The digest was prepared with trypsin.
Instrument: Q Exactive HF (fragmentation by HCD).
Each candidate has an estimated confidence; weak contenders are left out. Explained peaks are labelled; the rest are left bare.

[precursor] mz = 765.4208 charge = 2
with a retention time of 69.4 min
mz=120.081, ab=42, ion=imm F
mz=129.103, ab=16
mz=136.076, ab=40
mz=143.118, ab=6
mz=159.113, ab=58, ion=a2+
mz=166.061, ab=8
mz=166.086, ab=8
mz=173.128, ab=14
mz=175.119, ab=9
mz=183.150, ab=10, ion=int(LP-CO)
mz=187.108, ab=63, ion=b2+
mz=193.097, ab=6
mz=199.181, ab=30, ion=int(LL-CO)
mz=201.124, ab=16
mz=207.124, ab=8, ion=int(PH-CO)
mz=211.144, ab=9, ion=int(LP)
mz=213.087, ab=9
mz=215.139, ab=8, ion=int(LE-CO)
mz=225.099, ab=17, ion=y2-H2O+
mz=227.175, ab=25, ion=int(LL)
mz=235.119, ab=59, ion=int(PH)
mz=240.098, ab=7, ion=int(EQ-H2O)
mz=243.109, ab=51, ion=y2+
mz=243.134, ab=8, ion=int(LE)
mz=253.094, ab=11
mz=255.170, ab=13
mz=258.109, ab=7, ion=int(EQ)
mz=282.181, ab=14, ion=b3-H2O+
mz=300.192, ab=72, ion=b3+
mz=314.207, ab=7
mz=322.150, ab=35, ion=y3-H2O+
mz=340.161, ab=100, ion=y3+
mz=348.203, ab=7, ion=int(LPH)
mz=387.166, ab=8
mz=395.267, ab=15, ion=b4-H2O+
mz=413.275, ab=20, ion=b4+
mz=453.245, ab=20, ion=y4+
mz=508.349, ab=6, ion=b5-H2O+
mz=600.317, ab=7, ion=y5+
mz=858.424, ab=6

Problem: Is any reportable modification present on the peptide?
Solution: No, none to report.

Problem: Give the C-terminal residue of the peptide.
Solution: Serine (S)

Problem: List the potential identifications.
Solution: {"SVLLLEQFFLPHS": "confident, 99%"}